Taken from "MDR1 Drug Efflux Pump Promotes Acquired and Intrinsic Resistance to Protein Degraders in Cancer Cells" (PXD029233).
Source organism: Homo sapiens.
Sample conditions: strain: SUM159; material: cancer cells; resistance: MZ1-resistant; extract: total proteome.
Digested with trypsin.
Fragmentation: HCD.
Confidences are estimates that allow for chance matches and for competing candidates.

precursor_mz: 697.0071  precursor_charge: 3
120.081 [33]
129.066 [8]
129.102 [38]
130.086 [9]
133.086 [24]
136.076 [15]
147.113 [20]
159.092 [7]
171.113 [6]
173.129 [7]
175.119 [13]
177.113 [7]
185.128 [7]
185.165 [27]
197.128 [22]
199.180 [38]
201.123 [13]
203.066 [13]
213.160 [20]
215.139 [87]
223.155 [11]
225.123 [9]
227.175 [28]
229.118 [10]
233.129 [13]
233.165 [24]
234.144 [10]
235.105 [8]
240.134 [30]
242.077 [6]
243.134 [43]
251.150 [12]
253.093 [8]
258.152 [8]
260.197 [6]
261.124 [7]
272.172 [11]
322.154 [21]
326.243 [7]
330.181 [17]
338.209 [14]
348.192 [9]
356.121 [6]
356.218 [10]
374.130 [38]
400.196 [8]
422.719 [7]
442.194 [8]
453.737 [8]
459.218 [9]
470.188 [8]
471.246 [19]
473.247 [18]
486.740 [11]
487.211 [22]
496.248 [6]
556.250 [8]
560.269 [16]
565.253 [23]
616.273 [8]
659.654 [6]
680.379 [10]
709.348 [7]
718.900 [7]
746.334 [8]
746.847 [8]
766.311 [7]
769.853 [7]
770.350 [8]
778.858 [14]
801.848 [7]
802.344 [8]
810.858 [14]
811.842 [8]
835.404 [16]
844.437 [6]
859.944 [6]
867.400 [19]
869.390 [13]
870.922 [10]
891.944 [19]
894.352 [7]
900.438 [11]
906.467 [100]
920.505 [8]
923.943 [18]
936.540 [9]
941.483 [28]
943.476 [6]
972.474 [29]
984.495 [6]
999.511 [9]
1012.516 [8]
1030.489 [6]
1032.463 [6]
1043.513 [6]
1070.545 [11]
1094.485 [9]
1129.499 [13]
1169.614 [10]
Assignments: y1 +R 175.12, y2 +M[Oxidation] 322.15, y6 766.31, y9 +SIQ 1094.49, y10²⁺ +H 616.27, y12²⁺ +M[Oxidation]I 746.33, y13²⁺ +E 810.86, y14²⁺ +L 867.40, y15²⁺ +L 923.94, b2 +EI 243.13, b3 +L 356.22, y9-CH4SO 1030.49, y13-CH4SO²⁺ 778.86, y13-H2O²⁺ 801.85, y13-NH3²⁺ 802.34, y14-CH4SO²⁺ 835.40, y15-CH4SO²⁺ 891.94, b2-H2O 225.12, b3-H2O 338.21, a2 215.14
Possible peptides:
* EILLEM[Oxidation]IHSIQNSQDM[Oxidation]R (very high, 99%)
Modified residues: oxidation on M6 and oxidation on M16
Formula: C86H145N25O31S2
Calculated monoisotopic mass: 2087.9980 Da
Precursor error: +0.7 ppm
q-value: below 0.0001
Species: Homo sapiens
Observed mass: 2087.999 Da
Residues whose order the peaks leave open: E1-I2, M6-I7, S9-Q11, N12-D15
Likely also present: DSGNIPEAIASYR (2+), giving b2 203.07, b4 374.13, b5 487.21, y4 496.25, y8 906.47